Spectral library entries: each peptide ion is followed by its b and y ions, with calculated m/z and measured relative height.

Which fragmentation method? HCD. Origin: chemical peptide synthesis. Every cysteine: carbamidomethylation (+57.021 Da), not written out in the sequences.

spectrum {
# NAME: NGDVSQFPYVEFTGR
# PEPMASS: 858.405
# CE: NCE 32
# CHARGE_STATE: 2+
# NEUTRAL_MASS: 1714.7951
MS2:
{172.072, 240} "b2+", {175.119, 20} "y1+", {232.140, 30} "y2+", {287.099, 350} "b3+", {333.188, 50} "y3+", {386.167, 90} "b4+", {473.199, 30} "b5+", {480.257, 110} "y4+"
{484.745, 20} "y8++", {558.280, 10} "y9++", {601.258, 20} "b6+", {609.299, 100} "y5+", {708.367, 60} "y6+", {748.326, 20} "b7+", {871.431, 50} "y7+", {968.484, 1000} "y8+"
{1115.552, 420} "y9+", {1243.611, 130} "y10+", {1330.643, 450} "y11+", {1429.711, 50} "y12+"
}

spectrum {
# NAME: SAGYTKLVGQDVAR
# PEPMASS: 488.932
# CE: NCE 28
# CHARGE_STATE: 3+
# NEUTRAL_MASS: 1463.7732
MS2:
{159.076, 320} "b2+", {175.119, 20} "y1+", {216.098, 60} "b3+", {246.156, 40} "y2+", {345.224, 80} "y3+", {379.161, 10} "b4+", {439.243, 10} "b9++", {460.251, 120} "y4+"
{493.293, 90} "y9++", {543.817, 190} "y10++", {588.310, 40} "y5+", {625.349, 100} "y11++", {645.331, 400} "y6+", {645.838, 50} "b13++", {653.859, 1000} "y12++", {689.378, 100} "y13++"
{721.388, 50} "b7+", {744.400, 210} "y7+", {820.456, 10} "b8+", {857.484, 170} "y8+", {985.579, 20} "y9+", {1086.627, 10} "y10+"
}

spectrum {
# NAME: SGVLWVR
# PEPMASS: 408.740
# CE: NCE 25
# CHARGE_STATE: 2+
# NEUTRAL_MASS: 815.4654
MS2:
{145.061, 80} "b2+", {175.119, 70} "y1+", {244.129, 330} "b3+", {274.187, 110} "y2+", {287.179, 60} "y4++", {336.713, 20} "y5++", {357.213, 30} "b4+", {460.267, 650} "y3+"
{573.351, 1000} "y4+", {672.419, 120} "y5+", {729.441, 100} "y6+"
}

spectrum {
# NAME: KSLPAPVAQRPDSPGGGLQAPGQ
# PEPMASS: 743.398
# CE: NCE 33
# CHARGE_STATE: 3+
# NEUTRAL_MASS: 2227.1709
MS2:
{147.076, 210} "y1+", {204.098, 200} "y2+", {216.134, 10} "b2+", {301.151, 1000} "y3+", {329.218, 70} "b3+", {372.188, 130} "y4+", {497.308, 40} "b5+", {674.373, 20} "b13++"
{751.410, 20} "b15++", {779.920, 10} "b16++", {808.431, 130} "b17++", {864.973, 80} "b18++", {929.003, 130} "b19++", {964.521, 150} "b20++", {1260.706, 20} "b12+"
}

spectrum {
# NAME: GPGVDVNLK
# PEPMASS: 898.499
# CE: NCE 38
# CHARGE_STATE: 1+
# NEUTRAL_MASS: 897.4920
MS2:
{147.113, 480} "y1+", {155.081, 850} "b2+", {212.103, 990} "b3+", {260.197, 640} "y2+", {311.171, 280} "b4+", {374.240, 1000} "y3+", {426.198, 690} "b5+", {473.308, 600} "y4+"
{525.267, 230} "b6+", {588.335, 230} "y5+", {639.310, 80} "b7+", {752.394, 100} "b8+", {841.478, 110} "y8+"
}

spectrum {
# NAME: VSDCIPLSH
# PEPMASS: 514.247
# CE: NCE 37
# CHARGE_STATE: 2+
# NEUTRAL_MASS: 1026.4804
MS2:
{156.077, 390} "y1+", {187.108, 120} "b2+", {243.109, 500} "y2+", {302.135, 40} "b3+", {356.193, 70} "y3+", {453.246, 1000} "y4+", {462.165, 30} "b4+", {566.330, 90} "y5+"
{726.360, 50} "y6+", {841.387, 50} "y7+", {928.419, 80} "y8+"
}

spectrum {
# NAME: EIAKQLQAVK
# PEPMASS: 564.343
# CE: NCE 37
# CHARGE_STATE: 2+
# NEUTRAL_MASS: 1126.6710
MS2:
{147.113, 1000} "y1+", {243.134, 490} "b2+", {246.181, 430} "y2+", {314.171, 50} "b3+", {317.218, 370} "y3+", {342.208, 20} "b6++", {406.237, 40} "b7++", {407.761, 270} "y7++"
{441.756, 20} "b8++", {442.266, 70} "b4+", {443.279, 340} "y8++", {445.277, 270} "y4+", {499.821, 80} "y9++", {558.361, 430} "y5+", {570.325, 140} "b5+", {683.409, 80} "b6+"
{686.420, 520} "y6+", {811.467, 40} "b7+", {814.515, 290} "y7+", {882.504, 90} "b8+", {885.552, 560} "y8+", {981.573, 10} "b9+", {998.636, 10} "y9+"
}

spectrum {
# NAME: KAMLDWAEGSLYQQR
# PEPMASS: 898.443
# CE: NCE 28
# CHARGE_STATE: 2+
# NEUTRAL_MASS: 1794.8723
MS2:
{175.119, 222} "y1+", {303.178, 111} "y2+", {331.180, 222} "b3+", {431.236, 222} "y3+", {444.264, 333} "b4+", {559.291, 667} "b5+", {594.299, 222} "y4+", {707.383, 111} "y5+"
{745.370, 222} "b6+", {794.416, 222} "y6+", {816.407, 333} "b7+", {851.437, 778} "y7+", {945.450, 333} "b8+", {980.480, 778} "y8+", {1051.517, 1000} "y9+", {1237.596, 1000} "y10+"
{1352.623, 667} "y11+", {1465.707, 222} "y12+", {1596.748, 222} "y13+", {1667.785, 222} "y14+"
}

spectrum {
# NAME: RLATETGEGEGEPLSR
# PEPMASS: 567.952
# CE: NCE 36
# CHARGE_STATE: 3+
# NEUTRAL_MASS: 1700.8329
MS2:
{175.119, 100} "y1+", {236.648, 160} "y4++", {262.151, 90} "y2+", {270.192, 30} "b2+", {341.230, 60} "b3+", {375.235, 80} "y3+", {442.277, 100} "b4+", {472.288, 1000} "y4+"
{571.320, 290} "b5+", {601.330, 80} "y5+", {658.352, 670} "y6+", {672.367, 160} "b6+", {729.389, 320} "b7+", {787.394, 120} "y7+", {844.416, 360} "y8+", {858.432, 280} "b8+"
{915.453, 210} "b9+", {973.458, 40} "y9+", {1030.480, 30} "y10+", {1044.496, 60} "b10+", {1101.517, 70} "b11+", {1230.560, 30} "b12+"
}

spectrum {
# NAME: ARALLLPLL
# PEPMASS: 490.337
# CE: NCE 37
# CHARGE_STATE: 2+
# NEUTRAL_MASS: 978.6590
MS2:
{132.102, 70} "y1+", {228.146, 20} "b2+", {245.186, 60} "y2+", {299.183, 10} "b3+", {342.239, 90} "y3+", {412.267, 80} "b4+", {525.351, 470} "b5+", {638.435, 1000} "b6+"
{735.488, 20} "b7+", {848.572, 60} "b8+"
}

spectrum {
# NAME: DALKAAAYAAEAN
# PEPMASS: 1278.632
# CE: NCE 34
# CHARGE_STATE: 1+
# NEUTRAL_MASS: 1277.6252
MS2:
{133.061, 30} "y1+", {187.071, 230} "b2+", {204.098, 60} "y2+", {300.155, 340} "b3+", {333.140, 40} "y3+", {404.178, 60} "y4+", {428.250, 190} "b4+", {499.287, 1000} "b5+"
{570.325, 980} "b6+", {641.362, 690} "b7+", {804.425, 490} "b8+", {875.462, 350} "b9+", {946.499, 200} "b10+", {979.484, 80} "y10+", {1075.542, 220} "b11+", {1146.579, 150} "b12+"
}